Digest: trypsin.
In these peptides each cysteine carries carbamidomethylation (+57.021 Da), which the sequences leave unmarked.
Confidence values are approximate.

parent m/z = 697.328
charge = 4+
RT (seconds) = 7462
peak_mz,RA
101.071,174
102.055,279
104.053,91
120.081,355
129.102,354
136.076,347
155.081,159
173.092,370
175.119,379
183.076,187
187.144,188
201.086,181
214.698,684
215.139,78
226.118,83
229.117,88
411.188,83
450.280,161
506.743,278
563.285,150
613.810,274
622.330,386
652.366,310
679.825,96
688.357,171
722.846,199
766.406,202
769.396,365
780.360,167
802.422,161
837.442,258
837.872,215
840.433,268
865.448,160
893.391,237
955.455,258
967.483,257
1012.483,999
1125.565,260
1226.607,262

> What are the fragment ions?
175.119 (y1), 450.280 (y3), 622.330 (y5), 769.396 (y6), 840.433 (y7), 955.455 (y8), 1012.483 (y9), 506.743 (y9^2), 1125.565 (y10), 563.285 (y10^2), 1226.607 (y11), 613.810 (y11^2), 722.846 (y13^2), 780.360 (y14^2), 837.872 (y15^2), 201.086 (b2), 893.391 (y16-17^2), 183.076 (b2-18), 411.188 (b4-18), 652.366 (b6-18), 766.406 (b7-18), 837.442 (b8-18), 102.055 (a1), 173.092 (a2), 187.144 (int. TL-28), 215.139 (int. TL), 229.117 (int. LD), 101.071 (Imm-Q), 104.053 (Imm-M), 120.081 (Imm-F)

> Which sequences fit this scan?
1. EALDKLNAEQDDSMTLGDAFGDFKR - almost certain

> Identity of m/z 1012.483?
The peak at m/z 1012.483 is the ion y9, which here means the last 9 residues (GDAFGDFKR), charge 1+.

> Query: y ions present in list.
y1, y3, y5, y6, y7, y8, y9, y10, y11, y13, y14 and y15.